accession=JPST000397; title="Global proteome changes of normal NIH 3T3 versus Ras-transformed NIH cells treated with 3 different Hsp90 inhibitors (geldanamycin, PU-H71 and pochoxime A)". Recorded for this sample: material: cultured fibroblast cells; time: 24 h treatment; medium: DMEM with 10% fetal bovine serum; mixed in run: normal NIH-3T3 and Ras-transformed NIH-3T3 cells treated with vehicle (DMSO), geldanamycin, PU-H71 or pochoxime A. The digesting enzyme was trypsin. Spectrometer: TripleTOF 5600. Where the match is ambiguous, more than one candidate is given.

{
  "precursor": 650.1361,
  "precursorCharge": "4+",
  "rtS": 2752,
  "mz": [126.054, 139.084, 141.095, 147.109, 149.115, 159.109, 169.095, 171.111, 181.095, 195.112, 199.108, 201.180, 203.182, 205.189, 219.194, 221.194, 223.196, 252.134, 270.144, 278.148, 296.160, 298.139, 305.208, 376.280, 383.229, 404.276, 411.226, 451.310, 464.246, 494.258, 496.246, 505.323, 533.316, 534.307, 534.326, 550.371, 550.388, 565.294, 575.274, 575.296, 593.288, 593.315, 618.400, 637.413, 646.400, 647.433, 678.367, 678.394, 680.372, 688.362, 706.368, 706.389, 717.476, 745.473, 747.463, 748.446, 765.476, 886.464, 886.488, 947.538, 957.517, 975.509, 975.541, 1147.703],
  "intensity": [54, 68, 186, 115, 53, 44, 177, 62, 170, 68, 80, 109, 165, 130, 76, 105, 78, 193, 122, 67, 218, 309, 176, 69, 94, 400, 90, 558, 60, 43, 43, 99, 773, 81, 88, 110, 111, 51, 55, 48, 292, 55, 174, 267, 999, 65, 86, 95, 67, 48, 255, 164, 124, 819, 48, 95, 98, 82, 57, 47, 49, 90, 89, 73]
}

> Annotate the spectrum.
169.095 int(PA), 171.111 int(PT-CO), 181.095 int(PT-H2O), 195.112 int(PP), 199.108 int(PT), 252.134 int(TPA-H2O), 270.144 int(TPA), 278.148 int(PPT-H2O), 296.160 int(PPT), 298.139 int(PAE), 305.208 cleaved tag, 376.280 a1, 404.276 b1, 451.310 y1, 464.246 int(PPTPA), 505.323 a2, 533.316 b2, 550.388 y2, 593.288 int(PPTPAE), 618.400 a3, 637.413 y3, 646.400 b3, 717.476 a4, 745.473 b4, 747.463 y4-H2O, 748.446 y4-NH3, 765.476 y4, 1147.703 y8

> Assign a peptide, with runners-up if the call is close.
- [iTRAQ8plex]-VELVPPTPAEIPTAIQSVK[iTRAQ8plex], probability 99%

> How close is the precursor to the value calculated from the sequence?
Error -5.7 ppm vs. calculated m/z 650.1398.

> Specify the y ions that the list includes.
y1, y2, y3, y4 and y8.